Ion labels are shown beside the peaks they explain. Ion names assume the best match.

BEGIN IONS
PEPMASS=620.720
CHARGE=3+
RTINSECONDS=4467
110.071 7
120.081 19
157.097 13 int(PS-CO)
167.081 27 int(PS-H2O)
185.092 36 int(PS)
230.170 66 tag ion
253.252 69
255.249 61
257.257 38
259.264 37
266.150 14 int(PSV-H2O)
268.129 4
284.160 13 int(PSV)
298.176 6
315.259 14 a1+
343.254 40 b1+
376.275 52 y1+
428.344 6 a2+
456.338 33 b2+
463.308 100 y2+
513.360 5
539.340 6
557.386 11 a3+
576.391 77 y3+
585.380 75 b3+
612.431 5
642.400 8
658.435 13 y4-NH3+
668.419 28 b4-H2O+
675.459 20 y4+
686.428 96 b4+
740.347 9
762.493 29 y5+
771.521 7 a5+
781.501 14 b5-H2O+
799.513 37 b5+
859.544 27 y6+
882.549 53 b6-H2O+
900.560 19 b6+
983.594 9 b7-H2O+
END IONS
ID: [TMT6plex]-LIETLTTPSVLSK[TMT6plex], 99%
Calculated monoisotopic mass: 1859.1385 Da
Explained intensity: 77%
Bond coverage: 12 of 12
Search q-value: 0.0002
Protein's organism: Pisum sativum

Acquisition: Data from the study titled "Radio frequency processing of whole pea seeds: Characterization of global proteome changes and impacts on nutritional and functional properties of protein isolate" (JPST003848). Source organism: Lathyrus oleraceus subsp. oleraceus. Sample details: material: seed protein isolate. The sample was digested using trypsin. Spectra from Q Exactive.